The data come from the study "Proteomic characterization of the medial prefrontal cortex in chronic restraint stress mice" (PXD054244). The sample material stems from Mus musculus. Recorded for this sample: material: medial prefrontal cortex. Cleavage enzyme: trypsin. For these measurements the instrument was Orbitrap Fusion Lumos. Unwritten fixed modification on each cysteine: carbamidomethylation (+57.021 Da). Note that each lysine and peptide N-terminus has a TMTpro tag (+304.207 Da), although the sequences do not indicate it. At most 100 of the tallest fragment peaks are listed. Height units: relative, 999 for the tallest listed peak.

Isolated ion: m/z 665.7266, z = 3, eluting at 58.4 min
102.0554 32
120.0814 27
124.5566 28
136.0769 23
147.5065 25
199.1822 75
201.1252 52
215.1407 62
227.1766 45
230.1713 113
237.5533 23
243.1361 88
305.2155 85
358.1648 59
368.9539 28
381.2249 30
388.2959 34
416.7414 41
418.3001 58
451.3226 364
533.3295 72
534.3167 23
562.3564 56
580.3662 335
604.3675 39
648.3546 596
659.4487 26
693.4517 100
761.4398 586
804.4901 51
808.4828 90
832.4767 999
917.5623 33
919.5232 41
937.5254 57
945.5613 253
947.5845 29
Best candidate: LDDLALLEDLEK
P(correct): 99%
PTMs: only the fixed ones
Molecular formula: C77[13C]14H153N15[15N]4O29
Monoisotopic mass: 1994.1433 Da
Intensity explained: 86%
Bond coverage: 11 of 11
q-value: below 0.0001
Measured neutral mass: 1994.158 Da
Order taken from the database: none
Fragment annotation: 102.0554 -> imm E, 199.1822 -> internal LL-CO, 215.1407 -> internal LE-CO, 227.1766 -> internal LL, 243.1361 -> internal LE, 305.2155 -> intact tag, 358.1648 -> internal LED, 418.3001 -> b1, 451.3226 -> y1, 533.3295 -> b2, 562.3564 -> y2-H2O, 580.3662 -> y2, 648.3546 -> b3, 693.4517 -> y3, 761.4398 -> b4, 808.4828 -> y4, 832.4767 -> b5, 917.5623 -> a6, 937.5254 -> y5, 945.5613 -> b6